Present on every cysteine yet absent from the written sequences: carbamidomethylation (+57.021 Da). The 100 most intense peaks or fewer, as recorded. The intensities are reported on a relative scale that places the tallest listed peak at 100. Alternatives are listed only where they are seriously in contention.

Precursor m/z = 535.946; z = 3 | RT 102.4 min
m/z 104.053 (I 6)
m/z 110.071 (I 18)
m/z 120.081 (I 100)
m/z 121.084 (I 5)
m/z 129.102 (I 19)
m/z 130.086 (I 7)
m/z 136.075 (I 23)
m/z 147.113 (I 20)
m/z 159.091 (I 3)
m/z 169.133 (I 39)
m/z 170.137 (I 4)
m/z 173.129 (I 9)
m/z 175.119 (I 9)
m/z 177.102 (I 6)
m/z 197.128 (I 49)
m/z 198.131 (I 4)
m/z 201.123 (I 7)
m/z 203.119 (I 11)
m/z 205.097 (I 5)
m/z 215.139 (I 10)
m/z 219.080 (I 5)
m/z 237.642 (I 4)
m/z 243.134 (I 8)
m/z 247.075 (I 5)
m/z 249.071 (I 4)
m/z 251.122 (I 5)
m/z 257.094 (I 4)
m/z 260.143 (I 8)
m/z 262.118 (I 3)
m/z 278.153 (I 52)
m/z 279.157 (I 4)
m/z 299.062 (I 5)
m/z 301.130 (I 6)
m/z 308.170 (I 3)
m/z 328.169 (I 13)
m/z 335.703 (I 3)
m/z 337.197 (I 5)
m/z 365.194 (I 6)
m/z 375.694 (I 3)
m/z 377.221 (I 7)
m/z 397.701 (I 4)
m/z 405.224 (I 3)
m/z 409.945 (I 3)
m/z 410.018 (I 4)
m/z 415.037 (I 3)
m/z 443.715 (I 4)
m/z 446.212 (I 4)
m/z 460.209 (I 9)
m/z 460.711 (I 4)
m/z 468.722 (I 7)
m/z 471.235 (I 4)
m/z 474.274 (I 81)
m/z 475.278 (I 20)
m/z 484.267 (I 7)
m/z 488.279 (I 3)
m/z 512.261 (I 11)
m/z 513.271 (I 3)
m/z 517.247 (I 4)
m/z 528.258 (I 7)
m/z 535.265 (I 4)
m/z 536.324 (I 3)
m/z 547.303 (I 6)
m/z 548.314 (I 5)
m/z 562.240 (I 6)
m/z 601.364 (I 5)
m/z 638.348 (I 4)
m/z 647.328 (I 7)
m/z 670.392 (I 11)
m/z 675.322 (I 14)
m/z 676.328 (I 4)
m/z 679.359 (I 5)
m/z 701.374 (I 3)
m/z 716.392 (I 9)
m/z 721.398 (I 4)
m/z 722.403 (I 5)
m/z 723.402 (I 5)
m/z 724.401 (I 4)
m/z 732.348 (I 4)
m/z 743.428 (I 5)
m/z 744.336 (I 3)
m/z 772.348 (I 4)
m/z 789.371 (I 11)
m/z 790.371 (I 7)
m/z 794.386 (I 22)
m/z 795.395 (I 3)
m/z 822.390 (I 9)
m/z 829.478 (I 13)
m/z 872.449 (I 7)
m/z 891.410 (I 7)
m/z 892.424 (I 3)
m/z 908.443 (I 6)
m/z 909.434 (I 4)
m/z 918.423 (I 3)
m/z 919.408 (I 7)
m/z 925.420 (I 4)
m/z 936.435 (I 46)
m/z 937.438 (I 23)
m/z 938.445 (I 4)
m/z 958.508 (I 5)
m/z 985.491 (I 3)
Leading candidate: FGGLHYFNPVPVMK [near certain]
Chemical formula: C78H112N18O17S
Calculated mass: 1604.8174 Da
Intensity explained: 70%
Backbone bonds with an ion: 11 of 13
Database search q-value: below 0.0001
Protein: Hydroxyacyl-coenzyme A dehydrogenase, mitochondrial (DPMN_035721, A0A9D4RN86)
Protein positions: 161-174
Residues the ladder does not order: F1-G2, L4-H5
Assignments:
m/z 104.053: imm M
m/z 110.071: imm H
m/z 120.081: imm F
m/z 121.084: imm F M+1
m/z 129.102: y1-H2O
m/z 130.086: y1-NH3
m/z 136.075: imm Y
m/z 147.113: y1
m/z 169.133: internal PV-CO
m/z 170.137: internal PV-CO M+1
m/z 177.102: a2
m/z 197.128: internal PV
m/z 198.131: internal PV M+1
m/z 205.097: b2
m/z 237.642: y4++
m/z 260.143: y2-H2O
m/z 262.118: b3
m/z 278.153: y2
m/z 279.157: y2 M+1
m/z 301.130: internal HY
m/z 308.170: internal GLH
m/z 328.169: internal PVM
m/z 335.703: y6++
m/z 365.194: internal GGLH
m/z 377.221: y3
m/z 460.209: b8-NH3++
m/z 460.711: b8-NH3++ M+1
m/z 468.722: b8++
m/z 471.235: internal GLHY
m/z 474.274: y4
m/z 475.278: y4 M+1
m/z 484.267: a5
m/z 512.261: b5
m/z 517.247: b9++
m/z 562.240: internal HYFN
m/z 647.328: a6
m/z 670.392: y6
m/z 675.322: b6
m/z 676.328: b6 M+1
m/z 701.374: y12++
m/z 822.390: b7
m/z 908.443: a8
m/z 918.423: b8-H2O
m/z 919.408: b8-NH3
m/z 936.435: b8
m/z 937.438: b8 M+1
m/z 938.445: b8 M+2

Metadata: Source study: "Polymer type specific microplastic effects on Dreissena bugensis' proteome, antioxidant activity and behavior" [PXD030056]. Organism(s): Dreissena rostriformis bugensis. Conditions of this sample: material: digestive gland. Protease for the digest: trypsin. Mass spectrometer used: Q Exactive HF-X.